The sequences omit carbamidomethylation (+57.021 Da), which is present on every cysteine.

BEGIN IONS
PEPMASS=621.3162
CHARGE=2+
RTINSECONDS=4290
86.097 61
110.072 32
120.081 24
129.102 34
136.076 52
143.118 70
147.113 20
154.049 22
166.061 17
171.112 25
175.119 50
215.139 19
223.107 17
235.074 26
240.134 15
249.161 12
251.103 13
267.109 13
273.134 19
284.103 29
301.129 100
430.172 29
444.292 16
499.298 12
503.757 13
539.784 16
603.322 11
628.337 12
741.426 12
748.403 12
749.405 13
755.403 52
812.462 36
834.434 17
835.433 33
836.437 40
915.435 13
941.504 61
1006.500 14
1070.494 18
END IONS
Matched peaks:
- 175.119: y1 +R
- 499.298: y4 +LNP
- 628.337: y5 +E
- 741.426: y6 +L
- 812.462: y7 +A
- 941.504: y8 +E
- 539.784: y9(2+) +H
- 301.129: b2 +YH
- 430.172: b3 +E
- 273.134: a2
- 267.109: int HE
- 86.097: immonium L/I
- 110.072: immonium H
- 136.076: immonium Y
First choice: YHEALELNPR, 99%
Calculated monoisotopic mass: 1240.6200 Da
Error: -1.8 ppm
Cleavages seen: 7 of 9
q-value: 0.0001

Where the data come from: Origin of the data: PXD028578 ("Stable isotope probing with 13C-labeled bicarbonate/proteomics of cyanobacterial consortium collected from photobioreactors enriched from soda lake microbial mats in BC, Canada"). The sample: organism: cyanobacterial consortium (Candidatus Phormidium alkaliphilum with heterotrophic bacteria); material: cell pellet; treatment: 13C-bicarbonate (2% 13C); setting: stirred photobioreactor, 16:8 h light:dark. Digest: trypsin. Run on Q Exactive, fragmented with HCD.